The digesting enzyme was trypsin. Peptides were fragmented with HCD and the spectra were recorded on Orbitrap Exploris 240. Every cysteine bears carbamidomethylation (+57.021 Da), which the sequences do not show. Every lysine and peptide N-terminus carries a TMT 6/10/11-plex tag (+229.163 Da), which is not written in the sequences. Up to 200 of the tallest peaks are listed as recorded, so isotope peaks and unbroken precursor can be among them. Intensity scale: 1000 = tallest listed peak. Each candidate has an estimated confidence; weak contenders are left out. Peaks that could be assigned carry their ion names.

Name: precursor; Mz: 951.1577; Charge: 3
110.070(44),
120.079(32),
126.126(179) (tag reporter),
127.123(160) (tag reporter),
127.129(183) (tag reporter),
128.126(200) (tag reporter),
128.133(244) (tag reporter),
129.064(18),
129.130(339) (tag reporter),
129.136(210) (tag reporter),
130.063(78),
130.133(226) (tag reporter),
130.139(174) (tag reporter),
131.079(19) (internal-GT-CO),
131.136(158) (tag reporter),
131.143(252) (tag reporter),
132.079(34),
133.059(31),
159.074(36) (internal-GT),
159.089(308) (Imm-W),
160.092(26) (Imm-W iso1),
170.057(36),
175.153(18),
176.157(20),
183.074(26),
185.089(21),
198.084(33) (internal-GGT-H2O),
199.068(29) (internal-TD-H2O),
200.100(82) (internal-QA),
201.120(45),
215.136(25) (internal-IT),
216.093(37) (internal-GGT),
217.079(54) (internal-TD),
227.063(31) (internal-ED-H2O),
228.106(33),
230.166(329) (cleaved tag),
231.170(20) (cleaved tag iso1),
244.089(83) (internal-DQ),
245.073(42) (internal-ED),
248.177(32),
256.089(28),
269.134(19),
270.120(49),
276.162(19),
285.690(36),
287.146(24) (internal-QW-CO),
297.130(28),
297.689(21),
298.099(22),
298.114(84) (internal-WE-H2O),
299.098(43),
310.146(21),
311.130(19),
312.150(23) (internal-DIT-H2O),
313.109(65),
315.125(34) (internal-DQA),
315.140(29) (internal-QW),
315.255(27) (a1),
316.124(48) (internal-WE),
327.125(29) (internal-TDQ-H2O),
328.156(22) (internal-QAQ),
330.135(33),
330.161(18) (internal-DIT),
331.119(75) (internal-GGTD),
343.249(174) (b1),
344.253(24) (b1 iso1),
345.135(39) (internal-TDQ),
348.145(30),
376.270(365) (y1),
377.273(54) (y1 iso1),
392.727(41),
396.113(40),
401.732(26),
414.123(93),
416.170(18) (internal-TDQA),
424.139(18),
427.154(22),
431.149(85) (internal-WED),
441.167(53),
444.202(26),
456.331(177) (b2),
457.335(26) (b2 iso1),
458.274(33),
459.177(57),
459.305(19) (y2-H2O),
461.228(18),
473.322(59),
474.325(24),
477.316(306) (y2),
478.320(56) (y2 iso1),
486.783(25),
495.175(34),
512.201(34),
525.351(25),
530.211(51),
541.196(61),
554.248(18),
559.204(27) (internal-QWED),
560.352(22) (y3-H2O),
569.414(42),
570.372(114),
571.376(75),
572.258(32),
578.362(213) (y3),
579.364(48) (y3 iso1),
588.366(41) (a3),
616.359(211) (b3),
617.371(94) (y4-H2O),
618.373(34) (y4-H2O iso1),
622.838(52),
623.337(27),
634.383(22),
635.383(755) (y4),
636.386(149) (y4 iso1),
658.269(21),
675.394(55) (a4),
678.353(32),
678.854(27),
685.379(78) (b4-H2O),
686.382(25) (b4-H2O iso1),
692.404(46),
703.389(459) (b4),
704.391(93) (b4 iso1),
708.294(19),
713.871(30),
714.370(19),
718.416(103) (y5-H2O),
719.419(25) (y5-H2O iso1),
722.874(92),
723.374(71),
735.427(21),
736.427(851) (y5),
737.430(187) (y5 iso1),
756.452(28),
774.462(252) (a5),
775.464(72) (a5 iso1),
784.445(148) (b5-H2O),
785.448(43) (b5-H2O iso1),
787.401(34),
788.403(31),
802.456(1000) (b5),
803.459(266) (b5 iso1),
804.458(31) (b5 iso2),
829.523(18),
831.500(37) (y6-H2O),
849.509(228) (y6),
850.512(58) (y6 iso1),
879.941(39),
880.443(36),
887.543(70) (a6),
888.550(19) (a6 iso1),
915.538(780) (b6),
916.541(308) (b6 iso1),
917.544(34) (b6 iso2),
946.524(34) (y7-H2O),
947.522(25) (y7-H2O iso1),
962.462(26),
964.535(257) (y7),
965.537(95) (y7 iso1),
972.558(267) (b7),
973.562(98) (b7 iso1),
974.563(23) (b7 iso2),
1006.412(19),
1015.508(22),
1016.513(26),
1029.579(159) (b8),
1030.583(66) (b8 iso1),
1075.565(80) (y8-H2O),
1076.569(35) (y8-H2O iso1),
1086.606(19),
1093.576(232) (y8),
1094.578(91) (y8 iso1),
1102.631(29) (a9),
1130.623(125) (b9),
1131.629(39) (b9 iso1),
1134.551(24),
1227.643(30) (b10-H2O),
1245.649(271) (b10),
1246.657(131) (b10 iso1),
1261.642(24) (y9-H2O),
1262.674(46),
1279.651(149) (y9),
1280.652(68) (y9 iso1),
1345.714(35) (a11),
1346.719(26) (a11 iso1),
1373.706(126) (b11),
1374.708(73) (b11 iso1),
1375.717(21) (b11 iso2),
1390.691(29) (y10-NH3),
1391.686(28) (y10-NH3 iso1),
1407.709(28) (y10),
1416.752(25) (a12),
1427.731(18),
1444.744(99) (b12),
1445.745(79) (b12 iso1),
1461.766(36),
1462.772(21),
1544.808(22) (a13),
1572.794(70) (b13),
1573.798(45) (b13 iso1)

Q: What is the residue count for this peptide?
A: Residues: 22.

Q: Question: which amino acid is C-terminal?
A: The residue is lysine (K).

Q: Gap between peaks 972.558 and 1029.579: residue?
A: Delta = 57.021; match: glycine (G) (residue mass 57.021).

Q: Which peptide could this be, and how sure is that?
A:
1. LLCSVIGGTDQAQWEDITGTTK (firm)